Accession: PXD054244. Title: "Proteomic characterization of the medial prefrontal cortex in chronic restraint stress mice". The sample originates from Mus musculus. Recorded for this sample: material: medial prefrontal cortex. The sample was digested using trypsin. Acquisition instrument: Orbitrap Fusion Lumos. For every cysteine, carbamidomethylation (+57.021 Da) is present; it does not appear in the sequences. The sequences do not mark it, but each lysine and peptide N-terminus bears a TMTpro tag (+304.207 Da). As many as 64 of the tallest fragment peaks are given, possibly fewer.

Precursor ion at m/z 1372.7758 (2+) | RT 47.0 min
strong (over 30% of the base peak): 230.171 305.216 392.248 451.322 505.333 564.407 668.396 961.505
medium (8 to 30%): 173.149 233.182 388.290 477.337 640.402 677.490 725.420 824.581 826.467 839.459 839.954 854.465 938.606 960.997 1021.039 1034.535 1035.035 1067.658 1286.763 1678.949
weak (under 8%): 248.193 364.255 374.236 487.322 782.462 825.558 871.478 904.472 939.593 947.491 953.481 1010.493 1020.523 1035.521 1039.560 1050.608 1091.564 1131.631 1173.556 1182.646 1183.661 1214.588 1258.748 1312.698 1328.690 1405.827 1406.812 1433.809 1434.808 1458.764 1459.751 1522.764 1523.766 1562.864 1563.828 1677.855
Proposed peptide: SIYGEKFEDENFILK
Probability: 99%
Molecular formula: C109[13C]21H201N21[15N]6O36; Precursor mass error: +4.2 ppm; Backbone bonds with an ion: 13 of 14; Neutral mass: 2743.537 Da; Order not shown by the fragments: F7-E8
Identified fragments:
mz,ion
451.322,y1
564.407,y2
677.490,y3
938.606,y5
1067.658,y6
392.248,b1
505.333,b2
668.396,b3
725.420,b4
854.465,b5
1286.763,b6
1562.864,b8
839.459,b9^2+
960.997,b11^2+
1034.535,b12^2+
1050.608,y6-NH3
487.322,b2-H2O
364.255,a1
477.337,a2
640.402,a3
826.467,a5
305.216,cleaved tag
839.954,b9^2+ 13C
1035.035,b12^2+ 13C